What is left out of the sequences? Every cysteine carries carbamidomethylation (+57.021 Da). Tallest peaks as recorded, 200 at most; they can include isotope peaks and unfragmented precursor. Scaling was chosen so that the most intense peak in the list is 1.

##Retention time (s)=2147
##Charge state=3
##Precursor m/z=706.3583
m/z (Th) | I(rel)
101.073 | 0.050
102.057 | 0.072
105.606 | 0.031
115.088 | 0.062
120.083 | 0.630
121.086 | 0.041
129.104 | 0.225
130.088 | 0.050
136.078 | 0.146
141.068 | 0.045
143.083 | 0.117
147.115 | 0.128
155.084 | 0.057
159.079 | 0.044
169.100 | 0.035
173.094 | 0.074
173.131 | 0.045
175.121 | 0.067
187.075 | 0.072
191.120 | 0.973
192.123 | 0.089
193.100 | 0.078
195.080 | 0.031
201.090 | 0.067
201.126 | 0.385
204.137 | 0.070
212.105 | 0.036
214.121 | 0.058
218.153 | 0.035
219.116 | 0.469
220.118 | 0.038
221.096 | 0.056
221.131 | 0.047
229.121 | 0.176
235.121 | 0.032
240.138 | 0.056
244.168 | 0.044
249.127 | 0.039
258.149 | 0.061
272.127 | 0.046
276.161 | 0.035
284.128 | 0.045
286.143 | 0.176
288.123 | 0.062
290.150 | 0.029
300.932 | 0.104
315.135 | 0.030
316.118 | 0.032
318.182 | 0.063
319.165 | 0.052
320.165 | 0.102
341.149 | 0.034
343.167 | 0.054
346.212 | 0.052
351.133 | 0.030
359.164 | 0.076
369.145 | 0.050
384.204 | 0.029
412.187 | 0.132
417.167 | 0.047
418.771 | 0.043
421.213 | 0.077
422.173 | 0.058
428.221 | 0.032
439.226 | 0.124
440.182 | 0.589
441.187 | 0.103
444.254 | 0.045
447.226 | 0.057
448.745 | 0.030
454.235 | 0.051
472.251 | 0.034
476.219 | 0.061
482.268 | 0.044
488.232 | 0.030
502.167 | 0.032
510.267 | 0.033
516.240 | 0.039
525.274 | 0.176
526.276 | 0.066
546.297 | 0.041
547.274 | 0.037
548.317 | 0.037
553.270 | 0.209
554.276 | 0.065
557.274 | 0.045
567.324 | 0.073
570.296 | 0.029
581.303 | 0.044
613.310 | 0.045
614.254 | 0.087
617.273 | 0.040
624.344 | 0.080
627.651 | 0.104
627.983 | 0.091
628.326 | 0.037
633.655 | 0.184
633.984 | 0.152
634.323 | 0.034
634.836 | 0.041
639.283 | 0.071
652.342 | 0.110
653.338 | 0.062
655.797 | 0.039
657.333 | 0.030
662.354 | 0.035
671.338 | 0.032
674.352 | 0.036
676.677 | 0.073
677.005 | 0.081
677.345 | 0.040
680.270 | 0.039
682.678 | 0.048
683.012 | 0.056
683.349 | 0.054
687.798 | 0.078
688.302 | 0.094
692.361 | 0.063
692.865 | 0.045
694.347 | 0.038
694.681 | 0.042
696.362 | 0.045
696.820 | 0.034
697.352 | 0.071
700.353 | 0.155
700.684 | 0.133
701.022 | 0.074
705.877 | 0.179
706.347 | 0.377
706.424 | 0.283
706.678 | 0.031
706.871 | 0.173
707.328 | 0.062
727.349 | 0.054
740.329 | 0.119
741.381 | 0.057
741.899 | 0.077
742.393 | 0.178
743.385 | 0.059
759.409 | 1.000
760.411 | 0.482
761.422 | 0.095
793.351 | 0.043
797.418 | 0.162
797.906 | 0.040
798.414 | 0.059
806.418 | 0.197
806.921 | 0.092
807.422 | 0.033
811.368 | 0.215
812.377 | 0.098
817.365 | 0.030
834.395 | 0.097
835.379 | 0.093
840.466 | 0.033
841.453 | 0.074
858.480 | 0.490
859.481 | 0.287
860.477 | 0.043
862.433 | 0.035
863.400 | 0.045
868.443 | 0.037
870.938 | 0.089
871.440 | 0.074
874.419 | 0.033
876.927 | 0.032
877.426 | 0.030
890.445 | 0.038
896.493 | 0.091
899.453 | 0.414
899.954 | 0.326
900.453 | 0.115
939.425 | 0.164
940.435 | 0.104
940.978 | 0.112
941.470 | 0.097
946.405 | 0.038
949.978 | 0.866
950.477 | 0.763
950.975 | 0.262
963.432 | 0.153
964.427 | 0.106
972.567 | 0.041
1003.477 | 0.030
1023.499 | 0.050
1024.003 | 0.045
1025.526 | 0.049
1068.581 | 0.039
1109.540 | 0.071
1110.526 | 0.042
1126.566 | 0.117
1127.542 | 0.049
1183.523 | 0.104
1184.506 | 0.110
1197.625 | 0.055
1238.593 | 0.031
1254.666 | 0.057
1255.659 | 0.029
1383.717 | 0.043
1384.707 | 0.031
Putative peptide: AFTGEEVEKTEVTEKYEK - 0.99
Precursor mass error: +15.0 ppm; Matched intensity: 42%; Bonds covered: 17 of 17; Precursor neutral mass: 2116.053 Da; Order not fixed by the main ion series: none
Assigned peaks: 102.057 immonium E; 120.083 immonium F; 121.086 immonium F iso1; 129.104 y1-18; 130.088 y1-17; 136.078 immonium Y; 147.115 y1; 191.120 a2; 192.123 a2 iso1; 219.116 b2; 220.118 b2 iso1; 258.149 y2-18; 276.161 y2; 288.123 int(TGE); 316.118 int(GEE); 320.165 b3; 417.167 int(TGEE); 421.213 y3-18; 439.226 y3; 448.745 y7(2+); 567.324 y4; 617.273 b6-18; 633.655 y16(3+); 633.984 y16(3+) iso1; 634.323 y16(3+) iso2; 682.678 y17(3+); 683.012 y17(3+) iso1; 683.349 y17(3+) iso2; 692.361 y11(2+); 692.865 y11(2+) iso1; 696.362 y5; 700.353 precursor-18(3+); 700.684 precursor-18(3+) iso1; 701.022 precursor-18(3+) iso2; 741.899 y12(2+); 797.418 y6; 797.906 y13-17(2+); 798.414 y13-17(2+) iso1; 806.418 y13(2+); 806.921 y13(2+) iso1; 807.422 y13(2+) iso2; 862.433 y14-17(2+); 863.400 b8; 870.938 y14(2+); 871.440 y14(2+) iso1; 890.445 y15-18(2+); 896.493 y7; 899.453 y15(2+); 899.954 y15(2+) iso1; 900.453 y15(2+) iso2; 940.978 y16-18(2+); 949.978 y16(2+); 950.477 y16(2+) iso1; 950.975 y16(2+) iso2; 1023.499 y17(2+); 1024.003 y17(2+) iso1; 1025.526 y8; 1109.540 y9-17; 1126.566 y9; 1254.666 y10; 1255.659 y10 iso1; 1383.717 y11
Probable second peptide in the scan: DLGYECQVENGK (2+, m/z 706.32): 204.137 y2; 229.121 b2; 286.143 b3; 318.182 y3; 447.226 y4; 546.297 y5; 674.352 y6; 963.432 y8; 1183.523 y10

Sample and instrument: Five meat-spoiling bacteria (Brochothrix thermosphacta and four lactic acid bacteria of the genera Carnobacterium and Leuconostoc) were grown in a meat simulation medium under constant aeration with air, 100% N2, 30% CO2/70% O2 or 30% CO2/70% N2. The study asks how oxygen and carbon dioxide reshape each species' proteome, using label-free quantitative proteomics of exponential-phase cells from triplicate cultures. Recorded for this sample: material: bacterial cells; medium: meat simulation medium; time: exponential growth phase. The protease here was trypsin. The instrument was Q Exactive HF-X, and the fragmentation method was HCD.